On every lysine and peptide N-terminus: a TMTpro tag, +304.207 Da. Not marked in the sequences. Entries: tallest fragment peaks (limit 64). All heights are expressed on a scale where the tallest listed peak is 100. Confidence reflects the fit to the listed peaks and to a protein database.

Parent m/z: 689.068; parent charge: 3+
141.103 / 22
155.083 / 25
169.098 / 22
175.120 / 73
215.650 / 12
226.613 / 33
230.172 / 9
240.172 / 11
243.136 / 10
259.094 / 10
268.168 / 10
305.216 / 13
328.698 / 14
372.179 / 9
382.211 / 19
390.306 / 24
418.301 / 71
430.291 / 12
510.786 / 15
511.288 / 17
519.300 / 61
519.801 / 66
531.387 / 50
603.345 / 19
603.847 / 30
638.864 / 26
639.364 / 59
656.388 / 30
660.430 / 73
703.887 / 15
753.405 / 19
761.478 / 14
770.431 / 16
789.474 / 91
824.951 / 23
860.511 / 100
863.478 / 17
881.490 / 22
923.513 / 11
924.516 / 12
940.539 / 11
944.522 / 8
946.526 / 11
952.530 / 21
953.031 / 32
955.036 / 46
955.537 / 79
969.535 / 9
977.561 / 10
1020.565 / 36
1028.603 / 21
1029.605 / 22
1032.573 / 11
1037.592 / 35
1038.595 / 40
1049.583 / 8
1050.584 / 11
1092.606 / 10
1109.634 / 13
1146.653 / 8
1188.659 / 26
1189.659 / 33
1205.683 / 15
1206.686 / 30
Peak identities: y1 +R (175.120), y3 +VR (430.291), y3++ (215.650), y5 +PE (656.388), y5++ (328.698), y6 +N (770.431), y8 +GI (940.539), y9 +P (1037.592), y9++ (519.300), y11 +PA (1205.683), y11++ (603.345), y12++ +A (638.864), b1 +I (418.301), b2 +I (531.387), b3 +E (660.430), b4 +E (789.474), b5 +A (860.511), b7 +PA (1028.603), y5-NH3 (639.364), y6-NH3 (753.405), y8-NH3 (923.513), y9-NH3 (1020.565), y9-NH3++ (510.786), y11-NH3 (1188.659), a1 (390.306), a4 (761.478), int. AP-CO (141.103), int. PG (155.083), int. AP (169.098), int. IE (243.136), int. EE (259.094), int. PGI (268.168), int. IEE (372.179), int. PGIN (382.211), whole tag (305.216), y9-NH3++ 13C (511.288), y9++ 13C (519.801), y8-NH3 13C (924.516), b7 13C (1029.605), y9 13C (1038.595), y11-NH3 13C (1189.659)
Leading candidate: IIEEAPAPGINPEVRR
Est. probability: 0.99
Next best: none close
Mods: only the fixed ones
Elemental formula: C85[13C]7H154N24[15N]2O27
Share of listed intensity explained: 73%
Bond coverage: 11 of 15
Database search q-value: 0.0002
Protein match: Methylcrotonoyl-CoA carboxylase subunit alpha, mitochondrial (Mccc1, Q99MR8)
Taxon: Mus musculus
Measured neutral mass: 2064.182 Da

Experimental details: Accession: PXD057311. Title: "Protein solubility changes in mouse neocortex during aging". Sample source (organism): Mus musculus. Experimental condition: run type: fraction series; material: neocortex; fraction: basic pH fraction 54. The peptides result from digestion with trypsin. MS2 spectra: HCD, acquired on Orbitrap Exploris 480.